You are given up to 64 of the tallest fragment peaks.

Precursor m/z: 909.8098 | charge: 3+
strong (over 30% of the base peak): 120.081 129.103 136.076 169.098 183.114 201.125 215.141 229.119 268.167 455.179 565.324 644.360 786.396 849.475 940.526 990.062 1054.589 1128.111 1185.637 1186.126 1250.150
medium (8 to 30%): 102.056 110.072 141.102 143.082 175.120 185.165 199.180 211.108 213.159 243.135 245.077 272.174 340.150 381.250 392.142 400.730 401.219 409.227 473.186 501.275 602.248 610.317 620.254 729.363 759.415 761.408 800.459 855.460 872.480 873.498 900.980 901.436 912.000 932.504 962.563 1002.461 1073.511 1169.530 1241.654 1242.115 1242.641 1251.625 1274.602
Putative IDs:
#1 EVEDFEVGLLRAEFMLGNIGVHPR [near certain]
Molecular formula: C122H191N33O36S
Calculated monoisotopic mass: 2726.3850 Da
Bond coverage: 14 of 23
From protein: Phosphoenolpyruvate synthase (DVU_1833, Q72B07)
Residues: 610-633
Protein's organism: Nitratidesulfovibrio vulgaris
Measured neutral mass: 2726.408 Da
Residues whose order the peaks leave open: E1-V2, L10-M15, G17-I19, G20-V21
Annotation:
m/z 175.120: y1
m/z 272.174: y2
m/z 409.227: y3
m/z 565.324: y5
m/z 849.475: y8
m/z 962.563: y9
m/z 855.460: y15^2
m/z 912.000: y16^2
m/z 940.526: y17^2
m/z 990.062: y18^2
m/z 1054.589: y19^2
m/z 1128.111: y20^2
m/z 1185.637: y21^2
m/z 1250.150: y22^2
m/z 229.119: b2
m/z 473.186: b4
m/z 620.254: b5
m/z 1241.654: y22-NH3^2
m/z 211.108: b2-H2O
m/z 340.150: b3-H2O
m/z 455.179: b4-H2O
m/z 602.248: b5-H2O
m/z 102.056: a1
m/z 201.125: a2
m/z 245.077: ED internal
m/z 110.072: H immonium
m/z 120.081: F immonium

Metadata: Species listed for the study: Nitratidesulfovibrio vulgaris str. Hildenborough and Methanococcus maripaludis S2. Sample details: material: whole cells; medium: CCMA medium, anaerobic, 37 °C; time: stationary phase. Cleaved with trypsin. Measured on Orbitrap Exploris 480 (HCD).